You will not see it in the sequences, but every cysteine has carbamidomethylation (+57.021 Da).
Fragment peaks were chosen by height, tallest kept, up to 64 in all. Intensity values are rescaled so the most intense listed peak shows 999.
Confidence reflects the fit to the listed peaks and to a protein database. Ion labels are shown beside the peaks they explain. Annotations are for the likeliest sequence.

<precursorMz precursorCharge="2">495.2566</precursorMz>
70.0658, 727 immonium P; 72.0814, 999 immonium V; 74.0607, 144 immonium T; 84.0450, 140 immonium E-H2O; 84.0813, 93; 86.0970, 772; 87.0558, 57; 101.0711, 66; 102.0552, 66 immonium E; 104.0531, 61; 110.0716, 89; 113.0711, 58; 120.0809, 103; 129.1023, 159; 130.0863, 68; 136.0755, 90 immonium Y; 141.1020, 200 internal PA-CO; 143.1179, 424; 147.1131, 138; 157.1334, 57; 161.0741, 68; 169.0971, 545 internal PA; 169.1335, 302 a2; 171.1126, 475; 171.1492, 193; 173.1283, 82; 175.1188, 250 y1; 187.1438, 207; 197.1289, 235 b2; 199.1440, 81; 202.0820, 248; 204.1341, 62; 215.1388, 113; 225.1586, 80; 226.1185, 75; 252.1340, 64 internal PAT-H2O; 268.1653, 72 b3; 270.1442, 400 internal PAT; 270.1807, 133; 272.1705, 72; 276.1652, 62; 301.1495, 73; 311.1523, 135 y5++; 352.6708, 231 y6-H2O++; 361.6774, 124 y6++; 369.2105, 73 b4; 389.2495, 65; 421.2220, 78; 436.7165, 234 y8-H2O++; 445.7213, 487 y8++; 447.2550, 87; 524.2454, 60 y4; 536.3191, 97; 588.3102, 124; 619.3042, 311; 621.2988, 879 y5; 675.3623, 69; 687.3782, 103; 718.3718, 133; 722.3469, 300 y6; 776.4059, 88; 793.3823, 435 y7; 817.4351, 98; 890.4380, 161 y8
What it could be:
1. VPATPGYER: high
PTMs: none
Precursor error: +0.9 ppm
Explained intensity: 58%
Cleavages seen: 6 of 8
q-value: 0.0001
Protein match: Aminoacyl-histidine dipeptidase (GL50803_008407, A8BS90)
Residues: 74-82
Species: Giardia intestinalis
Order taken from the database: G6-E8

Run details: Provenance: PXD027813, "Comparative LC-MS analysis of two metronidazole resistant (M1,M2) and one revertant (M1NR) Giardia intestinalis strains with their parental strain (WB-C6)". Species of origin: Giardia lamblia ATCC 50803. Recorded for this sample: material: trophozoite cells; medium: TYI-S-33; strain: WB-C6; genotype: parental, metronidazole sensitive. The peptides come from proteins digested with trypsin. Run on Q Exactive Plus, fragmented with HCD.